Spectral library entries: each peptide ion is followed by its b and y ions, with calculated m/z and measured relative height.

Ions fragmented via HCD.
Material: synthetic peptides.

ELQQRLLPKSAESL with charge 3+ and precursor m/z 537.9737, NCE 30
(132.102 51) y1
(219.134 40) y2
(243.134 6) b2
(328.180 8) b5^2
(366.200 14) y7^2
(384.722 8) b6^2
(557.335 6) y10^2
(621.364 19) y11^2
(632.872 7) b11^2
(655.352 9) b5
(685.394 42) y12^2
(731.393 100) y7
(768.436 22) b6
(844.477 7) y8
(881.520 39) b7

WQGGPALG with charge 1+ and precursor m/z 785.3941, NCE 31
(189.123 7) y2
(260.160 4) y3
(315.145 34) b2
(357.213 100) y4
(372.167 9) b3
(414.235 36) y5
(429.188 33) b4
(471.256 65) y6
(597.278 50) b6
(599.315 19) y7
(710.362 88) b7

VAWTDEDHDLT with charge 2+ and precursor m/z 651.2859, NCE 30
(120.066 30) y1
(171.113 71) b2
(233.150 12) y2
(357.192 18) b3
(458.240 8) b4
(485.235 22) y4
(535.215 6) b9^2
(566.233 25) y9^2
(600.262 15) y5
(729.305 15) y6
(844.332 54) y7
(945.380 100) y8
(1131.459 62) y9
(1182.506 3) b10
(1202.496 29) y10

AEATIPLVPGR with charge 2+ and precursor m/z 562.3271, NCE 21
(201.087 5) b2
(272.124 4) b3
(319.703 4) y6^2
(329.193 9) y3
(373.172 9) b4
(376.245 1) y7^2
(428.262 1) y4
(462.287 1) y9^2
(486.256 21) b5
(638.398 100) y6
(751.482 4) y7
(795.461 2) b8
(852.530 4) y8
(923.567 3) y9

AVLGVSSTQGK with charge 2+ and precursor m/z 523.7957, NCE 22
(171.113 45) b2
(204.134 4) y2
(284.197 19) b3
(332.193 2) y3
(341.218 16) b4
(353.690 3) y7^2
(433.241 3) y4
(438.743 100) y9^2
(440.287 18) b5
(488.277 4) y10^2
(520.273 11) y5
(527.319 4) b6
(607.305 59) y6
(706.373 17) y7
(763.394 76) y8
(843.457 2) b9
(876.479 64) y9

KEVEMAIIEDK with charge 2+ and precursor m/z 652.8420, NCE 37
(147.113 44) y1
(258.145 23) b2
(262.140 100) y2
(357.213 17) b3
(391.182 42) y3
(486.256 12) b4
(504.266 65) y4
(617.350 19) y5
(801.417 25) b7
(819.428 15) y7
(914.502 4) b8
(948.471 15) y8
(1047.539 19) y9
(1158.571 2) b10
(1176.582 10) y10

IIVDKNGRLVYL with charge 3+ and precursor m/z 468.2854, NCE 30
(132.102 78) y1
(227.175 70) b2
(295.165 52) y2
(448.769 15) b8^2
(481.793 33) y8^2
(505.311 20) b9^2
(539.306 30) y9^2
(554.846 33) b10^2
(588.840 100) y10^2
(636.377 13) b11^2
(645.382 64) y11^2
(720.440 22) y6
(834.483 53) y7
(962.578 11) y8
(1077.605 22) y9

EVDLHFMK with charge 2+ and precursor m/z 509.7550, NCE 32
(147.113 61) y1
(229.118 14) b2
(278.153 38) y2
(281.644 9) y4^2
(338.186 26) y5^2
(344.145 7) b3
(395.699 32) y6^2
(425.222 70) y3
(445.234 16) y7^2
(562.281 80) y4
(594.288 7) b5
(675.365 30) y5
(741.357 8) b6
(790.392 100) y6
(872.397 6) b7
(889.460 7) y7

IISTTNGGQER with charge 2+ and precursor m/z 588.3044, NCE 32
(175.119 4) y1
(227.175 21) b2
(314.207 4) b3
(381.180 1) y7^2
(489.242 3) y4
(546.263 10) y5
(660.306 14) y6
(761.354 17) y7
(862.401 14) y8
(949.433 100) y9
(1062.517 6) y10

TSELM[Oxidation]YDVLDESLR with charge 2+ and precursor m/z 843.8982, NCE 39
(175.119 55) y1
(189.087 26) b2
(288.203 10) y2
(318.130 31) b3
(375.235 39) y3
(431.214 9) b4
(504.278 100) y4
(619.305 33) y5
(732.389 45) y6
(831.457 75) y7
(946.484 51) y8
(1109.547 67) y9
(1256.583 4) y10

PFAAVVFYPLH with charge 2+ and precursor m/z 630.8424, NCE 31
(156.077 57) y1
(245.128 48) b2
(269.161 7) y2
(316.166 53) b3
(366.214 100) y3
(387.203 50) b4
(388.211 7) y6^2
(486.271 21) b5
(529.277 25) y4
(585.340 8) b6
(676.345 17) y5
(732.408 5) b7
(775.414 21) y6
(874.482 10) y7
(895.471 2) b8
(945.519 11) y8
(1016.556 20) y9
(1163.625 6) y10

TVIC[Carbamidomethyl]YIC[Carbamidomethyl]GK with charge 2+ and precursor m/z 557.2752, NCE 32
(147.113 5) y1
(201.123 77) b2
(204.134 10) y2
(314.207 5) b3
(364.165 64) y3
(400.675 7) y6^2
(457.217 9) y7^2
(477.249 30) y4
(640.312 54) y5
(800.343 90) y6
(913.427 100) y7
(1012.495 2) y8

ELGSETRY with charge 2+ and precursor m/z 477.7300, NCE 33
(182.081 54) y1
(243.134 11) b2
(328.156 3) y5^2
(338.182 19) y2
(387.193 8) b7^2
(439.230 86) y3
(568.273 49) y4
(655.305 19) y5
(712.326 100) y6
(825.410 5) y7